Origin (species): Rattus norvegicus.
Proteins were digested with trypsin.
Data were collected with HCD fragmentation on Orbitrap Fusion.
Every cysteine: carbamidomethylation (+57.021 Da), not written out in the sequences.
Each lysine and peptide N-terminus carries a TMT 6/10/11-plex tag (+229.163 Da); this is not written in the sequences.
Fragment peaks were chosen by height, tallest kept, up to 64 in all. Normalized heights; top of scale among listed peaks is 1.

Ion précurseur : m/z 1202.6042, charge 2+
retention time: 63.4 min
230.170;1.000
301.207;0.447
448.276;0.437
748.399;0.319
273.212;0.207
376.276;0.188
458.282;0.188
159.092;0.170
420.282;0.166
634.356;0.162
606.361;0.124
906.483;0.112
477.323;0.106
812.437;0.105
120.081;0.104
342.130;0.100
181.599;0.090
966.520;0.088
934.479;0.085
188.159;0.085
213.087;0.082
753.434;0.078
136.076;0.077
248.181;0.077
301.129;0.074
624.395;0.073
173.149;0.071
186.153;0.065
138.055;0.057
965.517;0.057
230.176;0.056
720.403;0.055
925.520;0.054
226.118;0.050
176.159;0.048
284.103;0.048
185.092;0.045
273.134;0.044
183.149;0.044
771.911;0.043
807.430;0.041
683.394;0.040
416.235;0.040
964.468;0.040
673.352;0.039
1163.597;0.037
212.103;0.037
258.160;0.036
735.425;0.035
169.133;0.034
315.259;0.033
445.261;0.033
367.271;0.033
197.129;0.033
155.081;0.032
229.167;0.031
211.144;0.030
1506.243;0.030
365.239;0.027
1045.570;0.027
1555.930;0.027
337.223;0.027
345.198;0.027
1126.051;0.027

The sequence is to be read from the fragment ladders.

Precursor neutral mass is 2403.194 Da (m/z 1202.6042, charge state 2+).

y series, reading in from the C-terminus, initial value water plus a proton (19.018):
y1 376.276: +357.258 = K(+229.16)
y2 477.323: +101.047 = T
y3 624.395: +147.072 = F
y4 753.434: +129.039 = E
y6 965.517: +212.083 = perhaps D + P (order unknown)
Mass difference, last y ion to MH+: 1438.68 = residues not identified by this step

Stepping through the b ions from the N-terminus, beginning from a proton (1.007):
b1 301.207: +300.200 = A with the terminal +229.16
b2 448.276: +147.069 = F
b3 634.356: +186.080 = W
b4 748.399: +114.043 = N
b5 934.479: +186.080 = W

Given the precursor mass, the b ion at 934.479 and the y ion at 965.517 break bonds that are 505.21 apart: residues not identified by this step

Partial sequence: AFWNW{505.21}{212.083}EFTK.

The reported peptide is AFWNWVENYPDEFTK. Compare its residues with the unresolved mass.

505.21: VENY, 505.217 by calculation
212.083: PD, 212.080 by calculation
Total: 2403.194 Da calculated, 2403.194 Da from the precursor.

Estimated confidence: 99%
Fragment ions:
376.276,y1
477.323,y2
624.395,y3
753.434,y4
965.517,y6
301.207,b1
448.276,b2
634.356,b3
748.399,b4
934.479,b5
735.425,y4-H2O
273.212,a1
420.282,a2
606.361,a3
720.403,a4
906.483,a5
185.092,internal-PD-CO
213.087,internal-PD
273.134,internal-WN-CO
301.129,internal-WN
342.130,internal-PDE
120.081,immonium F
136.076,immonium Y
159.092,immonium W
230.170,whole tag